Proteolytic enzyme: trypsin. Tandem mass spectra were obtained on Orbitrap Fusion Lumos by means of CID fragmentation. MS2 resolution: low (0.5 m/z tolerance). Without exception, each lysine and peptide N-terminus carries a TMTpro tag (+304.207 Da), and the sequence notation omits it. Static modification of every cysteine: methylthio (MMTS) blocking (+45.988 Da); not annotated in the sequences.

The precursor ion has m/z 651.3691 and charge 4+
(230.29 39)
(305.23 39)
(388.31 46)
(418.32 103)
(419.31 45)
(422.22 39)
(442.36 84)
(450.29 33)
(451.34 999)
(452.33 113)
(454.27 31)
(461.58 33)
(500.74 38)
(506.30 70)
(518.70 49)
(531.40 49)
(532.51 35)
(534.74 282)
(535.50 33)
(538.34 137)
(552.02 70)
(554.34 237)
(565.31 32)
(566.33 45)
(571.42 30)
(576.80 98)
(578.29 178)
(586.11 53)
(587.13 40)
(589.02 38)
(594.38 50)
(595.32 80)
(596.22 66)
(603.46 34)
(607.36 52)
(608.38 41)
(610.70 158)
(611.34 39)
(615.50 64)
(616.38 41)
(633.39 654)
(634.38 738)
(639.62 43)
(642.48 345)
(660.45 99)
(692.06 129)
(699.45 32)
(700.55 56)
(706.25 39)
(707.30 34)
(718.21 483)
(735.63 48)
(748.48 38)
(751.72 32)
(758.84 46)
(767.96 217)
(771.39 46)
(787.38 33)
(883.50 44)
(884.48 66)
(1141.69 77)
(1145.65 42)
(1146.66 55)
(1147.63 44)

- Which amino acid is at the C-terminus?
  K, lysine.

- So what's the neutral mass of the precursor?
  Multiplying (m/z − 1.00728) by 4 gives a neutral mass of 2601.447 Da.

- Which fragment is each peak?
  m/z 451.34: y1
m/z 883.50: y2
m/z 442.36: y2++
m/z 534.74: y4++
m/z 578.29: y5++
m/z 692.06: y7++
m/z 748.48: y8++
m/z 454.27: b1
m/z 554.34: b7++
m/z 610.70: b8++
m/z 660.45: b9++
m/z 767.96: b11++
m/z 642.48: y6++ or y12+++
m/z 452.33: y1 iso1

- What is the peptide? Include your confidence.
  1) CPQVEEAIVQSGQKK | secure

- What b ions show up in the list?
  b1, b7, b8, b9 and b11.